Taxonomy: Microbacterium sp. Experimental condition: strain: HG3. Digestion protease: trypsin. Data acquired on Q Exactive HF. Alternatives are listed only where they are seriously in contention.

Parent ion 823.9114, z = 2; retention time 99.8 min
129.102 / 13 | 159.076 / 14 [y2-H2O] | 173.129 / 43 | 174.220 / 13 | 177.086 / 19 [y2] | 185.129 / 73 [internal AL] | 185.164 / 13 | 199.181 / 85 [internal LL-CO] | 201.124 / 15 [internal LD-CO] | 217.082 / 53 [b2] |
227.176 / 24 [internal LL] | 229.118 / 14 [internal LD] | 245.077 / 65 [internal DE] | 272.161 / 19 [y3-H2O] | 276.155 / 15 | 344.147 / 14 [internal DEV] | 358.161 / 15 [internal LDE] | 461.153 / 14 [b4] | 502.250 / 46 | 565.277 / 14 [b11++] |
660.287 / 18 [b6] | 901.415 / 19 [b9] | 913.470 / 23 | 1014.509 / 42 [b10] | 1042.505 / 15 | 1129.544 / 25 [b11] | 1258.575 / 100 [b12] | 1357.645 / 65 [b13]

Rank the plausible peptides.
TDEDKAGALLDEVLAS 99%